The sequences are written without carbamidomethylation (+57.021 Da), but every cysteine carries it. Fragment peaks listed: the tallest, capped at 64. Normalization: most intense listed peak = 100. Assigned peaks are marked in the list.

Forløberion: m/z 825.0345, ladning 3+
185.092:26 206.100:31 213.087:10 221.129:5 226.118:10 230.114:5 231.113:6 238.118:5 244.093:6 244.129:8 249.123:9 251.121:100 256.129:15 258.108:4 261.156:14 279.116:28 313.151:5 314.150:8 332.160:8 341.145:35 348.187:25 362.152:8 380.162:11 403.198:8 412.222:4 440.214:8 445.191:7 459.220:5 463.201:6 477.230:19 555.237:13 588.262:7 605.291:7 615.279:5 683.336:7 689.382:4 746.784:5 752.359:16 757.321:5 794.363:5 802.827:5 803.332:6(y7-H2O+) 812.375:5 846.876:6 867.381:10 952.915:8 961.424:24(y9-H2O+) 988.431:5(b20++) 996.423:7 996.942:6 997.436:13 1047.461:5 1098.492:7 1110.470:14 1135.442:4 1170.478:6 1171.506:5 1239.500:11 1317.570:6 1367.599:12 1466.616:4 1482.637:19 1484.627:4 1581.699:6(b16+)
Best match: DASGATFTWTPSSGKSAVEGPPER with a calcium ion in place of two protons (+37.947 Da); the site is not settled (very low, 20%) or KNDTDCEEWFNTANNDMKLK (very low, 5%)
The evidence is split between these peptides.
Measured neutral mass: 2472.082 Da

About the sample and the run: Enzyme: trypsin. Fragmentation by HCD; spectra measured on Q Exactive HF.